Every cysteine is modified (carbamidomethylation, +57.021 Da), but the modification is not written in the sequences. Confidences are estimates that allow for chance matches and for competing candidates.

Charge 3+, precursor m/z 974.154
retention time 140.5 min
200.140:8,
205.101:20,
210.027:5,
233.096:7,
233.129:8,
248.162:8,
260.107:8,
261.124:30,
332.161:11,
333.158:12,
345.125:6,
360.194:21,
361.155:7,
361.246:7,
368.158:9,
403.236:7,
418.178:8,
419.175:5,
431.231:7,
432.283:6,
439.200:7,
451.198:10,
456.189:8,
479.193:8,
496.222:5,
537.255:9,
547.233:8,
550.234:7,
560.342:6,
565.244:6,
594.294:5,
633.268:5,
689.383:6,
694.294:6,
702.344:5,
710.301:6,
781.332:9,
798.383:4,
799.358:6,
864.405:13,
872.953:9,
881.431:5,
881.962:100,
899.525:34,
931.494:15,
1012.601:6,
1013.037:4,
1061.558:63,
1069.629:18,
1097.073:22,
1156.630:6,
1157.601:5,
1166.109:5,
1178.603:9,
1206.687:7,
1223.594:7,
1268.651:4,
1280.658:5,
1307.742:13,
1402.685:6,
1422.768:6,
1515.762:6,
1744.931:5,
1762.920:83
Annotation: 248.162: y2+ +TK | 361.246: y3+ +L | 432.283: y4+ +A | 560.342: y5+ +Q | 689.383: y6+ +E | 899.525: y8+ +PI | 1012.601: y9+ +L | 1069.629: y10+ +G | 1206.687: y11+ +H | 1307.742: y12+ +T | 1422.768: y13+ +D | 1762.920: y16+ +PGW | 881.962: y16++ | 931.494: y17++ +V | 1013.037: y18++ +Y | 1061.558: y19++ +P | 1097.073: y20++ +A | 1178.603: y21++ +Y | 1280.658: y23++ +GF | 233.096: b2+ +TM | 361.155: b3+ +Q | 418.178: b4+ +G | 565.244: b5+ +F | 799.358: b7+ +YA | 872.953: y16-H2O++ | 547.233: b5-H2O+ | 710.301: b6-H2O+ | 781.332: b7-H2O+ | 205.101: a2+ | 333.158: a3+ | 233.129: internal-PY-CO | 260.107: internal-MQ | 261.124: internal-PY | 332.161: internal-YAP | 360.194: internal-PYV | 431.231: internal-APYV | 439.200: internal-GFYA | 456.189: internal-PGWD | 496.222: internal-QGFY | 694.294: internal-PGWDTH
Best candidate: TMQGFYAPYVPGWDTHGLPIEQALTK - 99%
PTMs: none; Chemical formula: C136H198N32O38S; Calculated monoisotopic mass: 2919.4266 Da; Explained intensity: 80%; Order taken from the database: T1-M2, P11-W13, P19-I20, T25-K26

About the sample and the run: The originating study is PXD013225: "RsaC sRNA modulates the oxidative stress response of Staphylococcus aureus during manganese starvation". Derived from Staphylococcus aureus. Sample conditions: material: cytoplasmic proteins; method: label-free nanoLC-MS/MS. Digestion enzyme: trypsin.